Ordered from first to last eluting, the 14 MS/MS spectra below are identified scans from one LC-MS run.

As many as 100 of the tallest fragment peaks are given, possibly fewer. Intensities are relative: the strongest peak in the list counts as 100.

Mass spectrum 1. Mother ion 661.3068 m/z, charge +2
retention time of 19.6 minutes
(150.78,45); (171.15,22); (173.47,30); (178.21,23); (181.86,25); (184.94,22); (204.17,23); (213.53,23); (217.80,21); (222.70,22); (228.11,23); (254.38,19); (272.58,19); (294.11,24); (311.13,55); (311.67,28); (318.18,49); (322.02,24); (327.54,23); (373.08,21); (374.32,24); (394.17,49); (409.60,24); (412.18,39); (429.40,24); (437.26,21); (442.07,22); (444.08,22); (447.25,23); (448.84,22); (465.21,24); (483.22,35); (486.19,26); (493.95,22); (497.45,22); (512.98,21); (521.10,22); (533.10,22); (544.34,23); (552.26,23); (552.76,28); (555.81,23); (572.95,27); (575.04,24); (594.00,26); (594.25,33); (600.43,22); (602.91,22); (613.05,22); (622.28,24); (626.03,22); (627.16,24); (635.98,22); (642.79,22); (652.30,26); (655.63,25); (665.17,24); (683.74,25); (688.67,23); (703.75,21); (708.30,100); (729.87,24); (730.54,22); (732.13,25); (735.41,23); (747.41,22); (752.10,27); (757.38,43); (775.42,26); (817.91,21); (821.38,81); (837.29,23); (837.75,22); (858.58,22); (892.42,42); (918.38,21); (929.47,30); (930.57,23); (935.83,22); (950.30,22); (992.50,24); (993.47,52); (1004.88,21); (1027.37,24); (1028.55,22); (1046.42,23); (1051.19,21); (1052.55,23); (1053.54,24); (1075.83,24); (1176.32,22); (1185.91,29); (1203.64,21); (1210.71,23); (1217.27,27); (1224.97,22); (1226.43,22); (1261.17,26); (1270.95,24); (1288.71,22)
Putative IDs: {"EAQTAINEM(+15.99)NGK": 0.99}
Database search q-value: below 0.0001
Organism: Chlamydomonas reinhardtii
Fragment matches: 311.13 (b3-H2O) | 318.18 (y3) | 412.18 (b4-H2O) | 465.21 (y4) | 483.22 (b5-H2O) | 552.26 (y10-H2O^2+) | 552.76 (y10-H2O^2+ isotope) | 594.25 (y5) | 652.30 (prec-H2O^2+) | 708.30 (y6) | 757.38 (y7-CH4SO) | 821.38 (y7) | 892.42 (y8) | 929.47 (y9-CH4SO) | 993.47 (y9)

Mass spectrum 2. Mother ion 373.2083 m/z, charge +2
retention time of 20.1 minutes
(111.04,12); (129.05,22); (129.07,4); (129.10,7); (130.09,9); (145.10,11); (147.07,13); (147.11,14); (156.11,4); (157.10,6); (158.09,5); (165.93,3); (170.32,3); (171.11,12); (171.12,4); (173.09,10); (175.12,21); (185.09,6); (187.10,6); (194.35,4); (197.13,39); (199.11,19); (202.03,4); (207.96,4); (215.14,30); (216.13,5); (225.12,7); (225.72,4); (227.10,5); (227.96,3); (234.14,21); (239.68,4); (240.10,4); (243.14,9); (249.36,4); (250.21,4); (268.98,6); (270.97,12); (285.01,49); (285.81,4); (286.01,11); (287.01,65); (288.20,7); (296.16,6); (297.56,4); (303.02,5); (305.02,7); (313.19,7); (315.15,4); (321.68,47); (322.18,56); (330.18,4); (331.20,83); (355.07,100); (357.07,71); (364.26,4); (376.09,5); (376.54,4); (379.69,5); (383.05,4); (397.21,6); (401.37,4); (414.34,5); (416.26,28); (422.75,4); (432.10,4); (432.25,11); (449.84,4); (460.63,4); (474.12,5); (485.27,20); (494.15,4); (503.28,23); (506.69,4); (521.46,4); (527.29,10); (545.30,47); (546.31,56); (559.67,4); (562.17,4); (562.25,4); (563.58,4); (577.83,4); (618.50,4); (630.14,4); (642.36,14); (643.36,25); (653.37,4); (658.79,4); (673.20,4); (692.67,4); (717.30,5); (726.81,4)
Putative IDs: {"ELATPSK": 0.98}
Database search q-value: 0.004
Fragment matches: 129.10 (y1-H2O) | 130.09 (y1-NH3) | 147.11 (y1) | 215.14 (a2) | 216.13 (y2-H2O) | 225.12 (b2-H2O) | 234.14 (y2) | 243.14 (y5-H2O^2+) | 296.16 (b3-H2O) | 313.19 (y3-H2O) | 331.20 (y3) | 397.21 (b4-H2O) | 432.25 (y4) | 485.27 (y5-H2O) | 503.28 (y5)

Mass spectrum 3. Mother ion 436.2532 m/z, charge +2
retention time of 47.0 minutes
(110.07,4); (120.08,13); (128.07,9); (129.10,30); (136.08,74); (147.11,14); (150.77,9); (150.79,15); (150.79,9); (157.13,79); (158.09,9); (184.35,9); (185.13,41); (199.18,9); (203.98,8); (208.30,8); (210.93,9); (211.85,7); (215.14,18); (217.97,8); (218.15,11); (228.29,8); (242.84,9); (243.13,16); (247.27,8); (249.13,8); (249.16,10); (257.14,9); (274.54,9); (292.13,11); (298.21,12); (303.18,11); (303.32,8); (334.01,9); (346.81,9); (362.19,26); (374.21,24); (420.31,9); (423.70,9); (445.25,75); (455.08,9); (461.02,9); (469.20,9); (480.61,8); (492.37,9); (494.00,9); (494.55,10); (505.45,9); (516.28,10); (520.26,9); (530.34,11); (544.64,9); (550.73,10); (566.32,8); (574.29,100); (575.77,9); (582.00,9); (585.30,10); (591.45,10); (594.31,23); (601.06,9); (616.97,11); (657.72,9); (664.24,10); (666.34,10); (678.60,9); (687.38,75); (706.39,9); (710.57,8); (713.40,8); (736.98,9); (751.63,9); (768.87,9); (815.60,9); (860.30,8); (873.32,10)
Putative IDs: {"ALLEAAAGR": 0.99}
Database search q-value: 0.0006
Organism: Chlamydomonas reinhardtii
Fragment matches: 157.13 (a2) | 158.09 (y1-NH3) | 185.13 (b2) | 298.21 (b3) | 303.18 (y3) | 374.21 (y4) | 445.25 (y5) | 574.29 (y6) | 687.38 (y7)

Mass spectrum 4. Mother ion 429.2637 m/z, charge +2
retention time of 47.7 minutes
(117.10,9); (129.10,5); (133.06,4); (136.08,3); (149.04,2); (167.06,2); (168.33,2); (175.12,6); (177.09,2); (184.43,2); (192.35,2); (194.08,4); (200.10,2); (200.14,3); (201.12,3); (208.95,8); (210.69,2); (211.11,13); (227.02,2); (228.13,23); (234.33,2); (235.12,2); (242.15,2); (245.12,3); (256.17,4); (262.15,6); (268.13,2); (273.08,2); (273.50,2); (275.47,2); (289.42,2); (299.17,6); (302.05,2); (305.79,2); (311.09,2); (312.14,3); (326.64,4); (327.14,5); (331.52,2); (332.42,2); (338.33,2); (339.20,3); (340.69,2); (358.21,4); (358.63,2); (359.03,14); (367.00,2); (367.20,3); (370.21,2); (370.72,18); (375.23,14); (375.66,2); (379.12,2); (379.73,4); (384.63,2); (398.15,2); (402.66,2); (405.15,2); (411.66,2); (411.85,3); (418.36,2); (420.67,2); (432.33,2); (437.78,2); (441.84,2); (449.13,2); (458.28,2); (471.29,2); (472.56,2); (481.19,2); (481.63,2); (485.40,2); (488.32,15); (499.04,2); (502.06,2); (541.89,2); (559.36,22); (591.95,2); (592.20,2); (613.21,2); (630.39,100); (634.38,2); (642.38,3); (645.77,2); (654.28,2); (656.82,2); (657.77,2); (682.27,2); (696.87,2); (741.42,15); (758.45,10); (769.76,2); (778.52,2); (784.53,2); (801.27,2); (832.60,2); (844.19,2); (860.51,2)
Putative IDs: {"VQAALLSR": 0.99}
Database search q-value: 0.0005
Organism: Chlamydomonas reinhardtii
Fragment matches: 175.12 (y1) | 200.10 (internal QA) | 200.14 (a2) | 201.12 (internal LS) | 211.11 (b2-NH3) | 228.13 (b2) | 245.12 (y2-NH3) | 256.17 (internal AAL) | 262.15 (y2) | 299.17 (b3) | 358.21 (y3-NH3) | 370.21 (b4) | 370.72 (y7-H2O^2+) | 375.23 (y3) | 379.73 (y7^2+) | 471.29 (y4-NH3) | 488.32 (y4) | 559.36 (y5) | 630.39 (y6) | 741.42 (y7-NH3) | 758.45 (y7)

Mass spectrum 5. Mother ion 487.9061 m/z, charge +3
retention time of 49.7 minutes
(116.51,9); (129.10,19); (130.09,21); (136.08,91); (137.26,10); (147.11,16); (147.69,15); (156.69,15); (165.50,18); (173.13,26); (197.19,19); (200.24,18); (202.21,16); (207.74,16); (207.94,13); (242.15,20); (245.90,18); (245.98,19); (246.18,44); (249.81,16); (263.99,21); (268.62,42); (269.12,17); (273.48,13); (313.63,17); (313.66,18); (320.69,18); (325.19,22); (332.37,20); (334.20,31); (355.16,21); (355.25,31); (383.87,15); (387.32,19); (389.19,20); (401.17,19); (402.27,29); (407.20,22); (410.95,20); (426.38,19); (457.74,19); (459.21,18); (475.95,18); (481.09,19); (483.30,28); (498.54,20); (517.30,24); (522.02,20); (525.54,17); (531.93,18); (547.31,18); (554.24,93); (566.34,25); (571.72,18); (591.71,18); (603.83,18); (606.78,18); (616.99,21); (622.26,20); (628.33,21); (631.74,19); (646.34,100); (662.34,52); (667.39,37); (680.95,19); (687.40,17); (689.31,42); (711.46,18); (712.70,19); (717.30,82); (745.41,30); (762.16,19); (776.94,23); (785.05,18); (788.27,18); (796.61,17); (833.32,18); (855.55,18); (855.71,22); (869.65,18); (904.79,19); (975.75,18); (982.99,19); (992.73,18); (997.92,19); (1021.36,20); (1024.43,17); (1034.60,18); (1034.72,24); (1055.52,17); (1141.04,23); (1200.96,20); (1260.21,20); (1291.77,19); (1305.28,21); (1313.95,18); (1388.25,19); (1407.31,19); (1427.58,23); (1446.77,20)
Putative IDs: {"RYSM(+15.99)YVEDGVVK": 0.99}
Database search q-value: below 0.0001
Organism: Chlamydomonas reinhardtii
Fragment matches: 129.10 (y1-H2O) | 130.09 (y1-NH3) | 136.08 (imm Y) | 147.11 (y1) | 173.13 (y3^2+) | 246.18 (y2) | 268.62 (b4-H2O^2+) | 389.19 (b3-H2O) | 401.17 (internal VEDG) | 402.27 (y4) | 407.20 (b3) | 517.30 (y5) | 554.24 (b4) | 628.33 (y6-H2O) | 646.34 (y6) | 689.31 (a5) | 717.30 (b5) | 745.41 (y7)

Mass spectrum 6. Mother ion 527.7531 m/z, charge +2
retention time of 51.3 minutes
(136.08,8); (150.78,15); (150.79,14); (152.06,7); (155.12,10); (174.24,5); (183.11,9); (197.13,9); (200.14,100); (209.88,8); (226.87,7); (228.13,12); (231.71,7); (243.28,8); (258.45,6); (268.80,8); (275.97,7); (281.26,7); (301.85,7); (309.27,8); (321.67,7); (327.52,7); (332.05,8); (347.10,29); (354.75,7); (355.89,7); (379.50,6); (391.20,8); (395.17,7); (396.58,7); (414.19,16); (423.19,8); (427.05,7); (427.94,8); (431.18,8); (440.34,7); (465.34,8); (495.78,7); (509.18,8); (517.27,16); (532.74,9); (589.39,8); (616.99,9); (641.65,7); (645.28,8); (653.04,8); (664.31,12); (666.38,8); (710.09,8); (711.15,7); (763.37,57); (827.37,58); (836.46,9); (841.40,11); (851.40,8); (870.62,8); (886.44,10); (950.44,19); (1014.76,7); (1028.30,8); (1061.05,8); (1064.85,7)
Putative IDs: {"NIYM(+15.99)NLDR": 0.90}
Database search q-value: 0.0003
Organism: Chlamydomonas reinhardtii
Fragment matches: 136.08 (imm Y) | 200.14 (a2) | 228.13 (b2) | 391.20 (b3) | 414.19 (y6^2+) | 517.27 (y4) | 664.31 (y5) | 763.37 (y6-CH4SO) | 827.37 (y6)

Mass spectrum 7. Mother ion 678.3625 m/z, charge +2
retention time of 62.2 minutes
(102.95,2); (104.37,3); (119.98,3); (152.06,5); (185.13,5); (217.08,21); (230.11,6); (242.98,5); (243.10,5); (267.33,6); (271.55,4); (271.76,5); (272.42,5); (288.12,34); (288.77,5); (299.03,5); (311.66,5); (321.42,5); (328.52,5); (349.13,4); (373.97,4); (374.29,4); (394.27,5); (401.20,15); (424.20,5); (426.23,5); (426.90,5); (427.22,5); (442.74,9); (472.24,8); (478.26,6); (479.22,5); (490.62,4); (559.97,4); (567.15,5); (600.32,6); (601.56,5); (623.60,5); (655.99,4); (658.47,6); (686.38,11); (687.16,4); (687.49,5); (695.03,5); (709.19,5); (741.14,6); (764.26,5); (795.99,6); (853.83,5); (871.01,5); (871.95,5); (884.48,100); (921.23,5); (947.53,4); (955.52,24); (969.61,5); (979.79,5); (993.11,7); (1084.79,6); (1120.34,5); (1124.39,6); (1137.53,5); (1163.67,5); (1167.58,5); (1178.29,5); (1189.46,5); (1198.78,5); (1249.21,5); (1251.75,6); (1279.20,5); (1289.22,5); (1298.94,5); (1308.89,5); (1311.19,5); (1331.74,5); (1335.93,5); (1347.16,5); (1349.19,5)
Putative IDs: {"SEALAPTPEATLR": 0.90}
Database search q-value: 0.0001
Organism: Chlamydomonas reinhardtii
Fragment matches: 185.13 (internal AL) | 217.08 (b2) | 288.12 (b3) | 401.20 (b4) | 442.74 (y8^2+) | 472.24 (b5) | 478.26 (y9^2+) | 686.38 (y6) | 884.48 (y8) | 955.52 (y9)

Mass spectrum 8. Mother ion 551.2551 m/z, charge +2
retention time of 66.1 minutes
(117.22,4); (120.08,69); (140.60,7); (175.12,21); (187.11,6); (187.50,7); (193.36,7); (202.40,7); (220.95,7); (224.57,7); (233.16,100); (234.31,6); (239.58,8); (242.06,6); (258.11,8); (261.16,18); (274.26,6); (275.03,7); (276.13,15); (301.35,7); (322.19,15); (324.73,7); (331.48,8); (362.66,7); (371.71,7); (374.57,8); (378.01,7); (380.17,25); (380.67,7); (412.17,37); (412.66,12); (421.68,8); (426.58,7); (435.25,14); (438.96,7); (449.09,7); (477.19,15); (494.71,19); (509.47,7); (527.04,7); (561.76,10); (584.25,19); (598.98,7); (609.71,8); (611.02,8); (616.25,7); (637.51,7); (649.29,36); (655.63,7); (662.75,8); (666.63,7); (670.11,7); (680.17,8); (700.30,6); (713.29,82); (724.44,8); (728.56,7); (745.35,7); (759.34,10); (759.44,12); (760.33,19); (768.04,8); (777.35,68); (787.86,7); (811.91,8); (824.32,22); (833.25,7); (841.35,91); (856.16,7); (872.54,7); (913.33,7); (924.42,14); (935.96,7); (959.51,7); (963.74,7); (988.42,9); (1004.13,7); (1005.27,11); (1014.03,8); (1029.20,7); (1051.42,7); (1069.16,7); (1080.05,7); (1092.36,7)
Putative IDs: {"LFQEDM(+15.99)FR": 0.99}
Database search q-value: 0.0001
Fragment matches: 120.08 (imm F) | 175.12 (y1) | 233.16 (a2) | 258.11 (internal QE) | 261.16 (b2) | 276.13 (internal FQ) | 322.19 (y2) | 412.17 (y6-H2O^2+) | 412.66 (y6-NH3^2+) | 494.71 (y7^2+) | 584.25 (y4) | 649.29 (y5-CH4SO) | 713.29 (y5) | 777.35 (y6-CH4SO) | 824.32 (y6-NH3) | 841.35 (y6) | 924.42 (y7-CH4SO) | 988.42 (y7)

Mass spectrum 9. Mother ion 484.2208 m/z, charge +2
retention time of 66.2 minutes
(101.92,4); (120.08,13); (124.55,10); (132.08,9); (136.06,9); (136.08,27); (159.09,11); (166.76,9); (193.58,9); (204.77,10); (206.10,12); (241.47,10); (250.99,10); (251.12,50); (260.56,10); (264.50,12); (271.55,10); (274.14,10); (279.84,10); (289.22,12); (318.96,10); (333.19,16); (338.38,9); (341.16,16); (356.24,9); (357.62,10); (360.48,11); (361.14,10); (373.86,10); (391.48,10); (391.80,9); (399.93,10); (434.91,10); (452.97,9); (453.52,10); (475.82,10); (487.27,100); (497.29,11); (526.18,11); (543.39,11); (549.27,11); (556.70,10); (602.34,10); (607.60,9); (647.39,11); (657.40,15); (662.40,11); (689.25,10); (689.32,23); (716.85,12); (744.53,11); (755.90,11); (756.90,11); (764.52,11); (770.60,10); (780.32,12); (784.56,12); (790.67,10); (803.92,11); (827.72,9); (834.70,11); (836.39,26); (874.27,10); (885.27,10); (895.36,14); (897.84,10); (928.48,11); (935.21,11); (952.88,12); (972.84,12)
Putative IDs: {"MFSDPGWK": 0.95}
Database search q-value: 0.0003
Fragment matches: 120.08 (imm F) | 159.09 (imm W) | 251.12 (a2) | 333.19 (y2) | 341.16 (internal PGW) | 487.27 (y4) | 689.32 (y6) | 836.39 (y7)

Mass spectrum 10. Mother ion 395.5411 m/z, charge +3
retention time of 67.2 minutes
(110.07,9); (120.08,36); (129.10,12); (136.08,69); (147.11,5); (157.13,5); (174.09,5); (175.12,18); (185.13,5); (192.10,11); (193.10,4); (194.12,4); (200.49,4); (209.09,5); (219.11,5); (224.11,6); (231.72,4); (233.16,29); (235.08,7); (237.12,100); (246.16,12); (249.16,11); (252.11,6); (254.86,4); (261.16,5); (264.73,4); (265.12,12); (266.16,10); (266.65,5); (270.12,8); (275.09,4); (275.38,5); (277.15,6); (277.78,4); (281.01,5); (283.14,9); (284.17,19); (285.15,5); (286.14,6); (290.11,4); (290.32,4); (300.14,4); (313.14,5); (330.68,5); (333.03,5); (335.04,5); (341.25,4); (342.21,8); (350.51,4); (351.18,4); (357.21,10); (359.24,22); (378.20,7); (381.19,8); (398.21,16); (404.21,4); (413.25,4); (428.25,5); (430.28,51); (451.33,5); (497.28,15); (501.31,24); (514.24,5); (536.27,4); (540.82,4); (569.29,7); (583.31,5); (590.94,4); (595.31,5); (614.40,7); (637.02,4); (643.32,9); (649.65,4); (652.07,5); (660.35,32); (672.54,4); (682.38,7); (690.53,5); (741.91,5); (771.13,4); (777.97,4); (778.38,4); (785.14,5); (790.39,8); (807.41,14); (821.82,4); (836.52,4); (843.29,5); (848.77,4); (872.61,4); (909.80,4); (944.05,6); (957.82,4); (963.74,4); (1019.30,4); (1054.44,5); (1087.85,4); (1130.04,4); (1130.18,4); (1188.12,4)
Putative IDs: {"TYLFYVNHK": 0.99}
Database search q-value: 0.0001
Organism: Chlamydomonas reinhardtii
Fragment matches: 110.07 (imm H) | 120.08 (imm F) | 129.10 (y1-H2O) | 136.08 (imm Y) | 147.11 (y1) | 237.12 (a2) | 265.12 (b2) | 266.16 (y2-H2O) | 284.17 (y2) | 330.68 (y5^2+) | 351.18 (internal VNH) | 378.20 (b3) | 381.19 (y3-NH3) | 398.21 (y3) | 404.21 (y6^2+) | 497.28 (y4) | 514.24 (internal YVNH) | 643.32 (y5-NH3) | 660.35 (y5) | 790.39 (y6-NH3) | 807.41 (y6)
Likely also present: VKEPDLAALAR/3 at m/z 394.90, with 175.12 (y1) | 246.16 (y2) | 357.21 (b3) | 359.24 (y3) | 430.28 (y4) | 501.31 (y5) | 569.29 (b5) | 614.40 (y6) | 682.38 (b6)

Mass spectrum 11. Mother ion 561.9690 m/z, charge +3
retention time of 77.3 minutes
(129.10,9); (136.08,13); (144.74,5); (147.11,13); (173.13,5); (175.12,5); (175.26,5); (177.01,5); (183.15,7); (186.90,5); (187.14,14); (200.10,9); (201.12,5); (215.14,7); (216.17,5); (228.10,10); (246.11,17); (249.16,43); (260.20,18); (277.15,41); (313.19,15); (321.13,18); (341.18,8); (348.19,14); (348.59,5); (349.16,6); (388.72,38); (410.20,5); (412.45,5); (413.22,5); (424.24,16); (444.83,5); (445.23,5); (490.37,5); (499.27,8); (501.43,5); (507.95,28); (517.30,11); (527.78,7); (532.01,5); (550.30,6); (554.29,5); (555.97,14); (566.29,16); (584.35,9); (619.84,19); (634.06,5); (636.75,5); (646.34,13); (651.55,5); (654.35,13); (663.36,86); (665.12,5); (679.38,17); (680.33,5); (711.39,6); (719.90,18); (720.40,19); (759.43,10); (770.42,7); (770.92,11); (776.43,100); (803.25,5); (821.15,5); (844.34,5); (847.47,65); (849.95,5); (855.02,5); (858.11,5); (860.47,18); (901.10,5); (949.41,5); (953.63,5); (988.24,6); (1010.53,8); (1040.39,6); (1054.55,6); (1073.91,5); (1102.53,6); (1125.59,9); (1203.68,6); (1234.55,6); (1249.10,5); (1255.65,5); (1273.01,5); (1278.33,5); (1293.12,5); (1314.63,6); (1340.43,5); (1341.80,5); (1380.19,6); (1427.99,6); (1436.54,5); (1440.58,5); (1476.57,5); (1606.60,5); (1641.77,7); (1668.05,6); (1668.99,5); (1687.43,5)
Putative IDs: {"SGTLSLAGHTIEAGEIK": 0.99}
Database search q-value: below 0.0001
Organism: Chlamydomonas reinhardtii
Fragment matches: 129.10 (y1-H2O) | 147.11 (y1) | 228.10 (b3-H2O) | 246.11 (b3) | 260.20 (y2) | 341.18 (b4-H2O) | 499.27 (y9^2+) | 517.30 (y5) | 527.78 (y10^2+) | 554.29 (y11-H2O^2+) | 555.97 (prec-H2O^3+) | 619.84 (y12^2+) | 646.34 (y6) | 654.35 (y13-H2O^2+) | 663.36 (y13^2+) | 719.90 (y14^2+) | 720.40 (y14^2+ isotope) | 759.43 (y7) | 770.42 (y15^2+) | 770.92 (y15^2+ isotope) | 860.47 (y8) | 1054.55 (y10) | 1125.59 (y11)
Likely also present: LYAPLYVER/2 at m/z 562.31, with 175.12 (y1) | 277.15 (b2) | 348.19 (b3) | 566.29 (y4) | 679.38 (y5) | 776.43 (y6) | 847.47 (y7) | 1010.53 (y8)

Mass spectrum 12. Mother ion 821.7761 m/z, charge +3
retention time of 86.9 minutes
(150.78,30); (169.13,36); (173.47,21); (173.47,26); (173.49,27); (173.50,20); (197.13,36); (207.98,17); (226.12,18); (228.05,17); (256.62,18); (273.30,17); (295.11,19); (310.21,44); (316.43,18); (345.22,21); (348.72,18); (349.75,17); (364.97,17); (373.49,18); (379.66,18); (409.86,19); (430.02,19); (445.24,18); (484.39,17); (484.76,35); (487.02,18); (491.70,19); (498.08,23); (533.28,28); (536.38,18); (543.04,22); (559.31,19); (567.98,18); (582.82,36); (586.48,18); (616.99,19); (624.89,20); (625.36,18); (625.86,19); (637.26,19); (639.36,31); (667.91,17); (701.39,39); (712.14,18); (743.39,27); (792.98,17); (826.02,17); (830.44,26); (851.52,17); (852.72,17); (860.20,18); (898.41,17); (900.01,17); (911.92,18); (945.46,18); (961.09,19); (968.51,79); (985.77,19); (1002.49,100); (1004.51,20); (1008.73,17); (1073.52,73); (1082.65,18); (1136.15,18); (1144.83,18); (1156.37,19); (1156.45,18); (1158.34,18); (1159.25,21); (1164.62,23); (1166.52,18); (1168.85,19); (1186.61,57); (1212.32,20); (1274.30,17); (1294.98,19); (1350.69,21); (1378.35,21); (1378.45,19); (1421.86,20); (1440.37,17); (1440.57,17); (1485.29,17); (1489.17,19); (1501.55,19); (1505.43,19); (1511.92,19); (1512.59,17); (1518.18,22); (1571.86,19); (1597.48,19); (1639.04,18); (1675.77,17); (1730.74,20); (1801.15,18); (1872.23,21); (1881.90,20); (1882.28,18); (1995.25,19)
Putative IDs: {"EAIKDVSPQPVILAGDEGAVEVAR": 0.90}
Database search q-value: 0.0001
Organism: Chlamydomonas reinhardtii
Fragment matches: 310.21 (internal PVI) | 345.22 (y3) | 484.76 (b9^2+) | 533.28 (b10^2+) | 582.82 (b11^2+) | 639.36 (b12^2+) | 701.39 (y7) | 743.39 (b7) | 830.44 (y8) | 945.46 (y9) | 968.51 (b9) | 1002.49 (y10) | 1073.52 (y11) | 1164.62 (b11) | 1186.61 (y12)

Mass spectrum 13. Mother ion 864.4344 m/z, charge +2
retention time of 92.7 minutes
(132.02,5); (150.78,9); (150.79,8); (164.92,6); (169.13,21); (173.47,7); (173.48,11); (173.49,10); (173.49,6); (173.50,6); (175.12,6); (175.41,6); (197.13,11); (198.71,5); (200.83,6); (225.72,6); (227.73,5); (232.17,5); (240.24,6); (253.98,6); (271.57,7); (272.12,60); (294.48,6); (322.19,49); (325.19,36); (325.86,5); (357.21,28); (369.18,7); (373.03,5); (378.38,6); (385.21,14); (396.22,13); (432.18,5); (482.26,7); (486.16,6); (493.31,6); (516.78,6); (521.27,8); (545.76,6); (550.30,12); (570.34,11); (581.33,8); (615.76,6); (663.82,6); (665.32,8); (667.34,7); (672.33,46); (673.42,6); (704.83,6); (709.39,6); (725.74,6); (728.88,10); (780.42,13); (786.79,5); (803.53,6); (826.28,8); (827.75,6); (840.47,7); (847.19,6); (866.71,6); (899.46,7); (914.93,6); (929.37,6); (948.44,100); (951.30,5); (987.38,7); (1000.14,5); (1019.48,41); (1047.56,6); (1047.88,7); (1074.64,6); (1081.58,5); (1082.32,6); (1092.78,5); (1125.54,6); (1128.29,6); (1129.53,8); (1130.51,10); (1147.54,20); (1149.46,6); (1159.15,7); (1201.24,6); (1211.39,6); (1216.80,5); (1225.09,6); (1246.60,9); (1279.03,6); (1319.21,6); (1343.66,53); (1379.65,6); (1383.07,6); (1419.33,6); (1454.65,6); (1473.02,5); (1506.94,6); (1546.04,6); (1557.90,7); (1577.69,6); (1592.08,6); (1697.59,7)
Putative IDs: {"VGDLPVQAPGEDLDFR": 0.99}
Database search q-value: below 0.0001
Fragment matches: 169.13 (internal PV-CO) | 175.12 (y1) | 197.13 (internal PV) | 272.12 (b3) | 322.19 (y2) | 325.19 (internal PVQ) | 357.21 (a4) | 385.21 (b4) | 396.22 (internal PVQA) | 482.26 (b5) | 550.30 (y4) | 581.33 (b6) | 663.82 (y12-NH3^2+) | 665.32 (y5) | 672.33 (y12^2+) | 709.39 (b7) | 728.88 (y13^2+) | 780.42 (b8) | 948.44 (y8) | 1019.48 (y9) | 1129.53 (y10-H2O) | 1130.51 (y10-NH3) | 1147.54 (y10) | 1246.60 (y11) | 1343.66 (y12)

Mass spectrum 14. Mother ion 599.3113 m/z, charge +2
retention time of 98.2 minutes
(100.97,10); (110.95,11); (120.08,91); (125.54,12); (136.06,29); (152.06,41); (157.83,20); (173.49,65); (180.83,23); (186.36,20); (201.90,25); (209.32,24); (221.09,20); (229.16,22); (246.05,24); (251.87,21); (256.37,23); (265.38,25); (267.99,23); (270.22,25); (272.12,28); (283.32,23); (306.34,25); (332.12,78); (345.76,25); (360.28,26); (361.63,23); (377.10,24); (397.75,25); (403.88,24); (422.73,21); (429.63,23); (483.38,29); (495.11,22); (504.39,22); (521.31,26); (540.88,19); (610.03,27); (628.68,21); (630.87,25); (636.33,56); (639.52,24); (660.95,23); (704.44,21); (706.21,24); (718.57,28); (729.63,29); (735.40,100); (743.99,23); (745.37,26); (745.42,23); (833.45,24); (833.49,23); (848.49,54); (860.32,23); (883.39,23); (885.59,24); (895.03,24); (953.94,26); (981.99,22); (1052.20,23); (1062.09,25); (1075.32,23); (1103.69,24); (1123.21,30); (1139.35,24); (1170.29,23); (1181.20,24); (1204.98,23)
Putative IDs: {"DSFLVDGVAFK": 0.90}
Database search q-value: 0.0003
Organism: Chlamydomonas reinhardtii
Fragment matches: 120.08 (imm F) | 272.12 (internal VDG) | 332.12 (b3-H2O) | 521.31 (y5) | 636.33 (y6) | 735.40 (y7) | 848.49 (y8)

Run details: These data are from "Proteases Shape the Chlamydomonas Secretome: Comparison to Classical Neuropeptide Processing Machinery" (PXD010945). The sample analysed here came from Chlamydomonas reinhardtii. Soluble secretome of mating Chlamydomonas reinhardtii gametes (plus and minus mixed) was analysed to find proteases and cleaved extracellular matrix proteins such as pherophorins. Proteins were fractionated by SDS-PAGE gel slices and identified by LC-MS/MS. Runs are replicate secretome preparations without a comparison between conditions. Recorded for this sample: material: soluble secretome of mating gametes; extract: SDS-PAGE gel slice, tryptic digest. Proteins were cut into peptides with trypsin. Acquisition instrument: Orbitrap Fusion.